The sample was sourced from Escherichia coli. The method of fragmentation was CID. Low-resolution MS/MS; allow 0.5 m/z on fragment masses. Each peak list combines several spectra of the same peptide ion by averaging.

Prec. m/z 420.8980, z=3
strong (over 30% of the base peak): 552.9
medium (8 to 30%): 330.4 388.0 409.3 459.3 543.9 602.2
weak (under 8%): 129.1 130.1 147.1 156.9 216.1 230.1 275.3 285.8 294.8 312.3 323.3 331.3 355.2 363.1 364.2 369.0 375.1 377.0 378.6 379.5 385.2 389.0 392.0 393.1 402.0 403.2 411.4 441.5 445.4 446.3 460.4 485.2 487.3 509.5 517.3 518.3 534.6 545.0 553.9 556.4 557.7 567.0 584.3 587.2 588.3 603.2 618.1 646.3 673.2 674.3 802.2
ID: GVSKDDAEALKK - 0.99
Theoretical neutral mass: 1259.6721 Da
Bonds covered: 5 of 11
Protein match: Large ribosomal subunit protein bL12 (rplL, P0A7K2)
Order not fixed by the main ion series: G1-V2, K4-D6, A9-K12
Identified fragments:
- y4, 459.3
- y4++, 230.1
- y5, 588.3
- y6++, 330.4
- y9++, 509.5
- y10++, 552.9
- b2, 156.9
- b7, 673.2
- b8, 802.2
- y10-H2O++, 543.9
- y3 or y7++, 388.0
- b6 or y11++, 602.2
- y4 iso1, 460.4
- b7 iso1, 674.3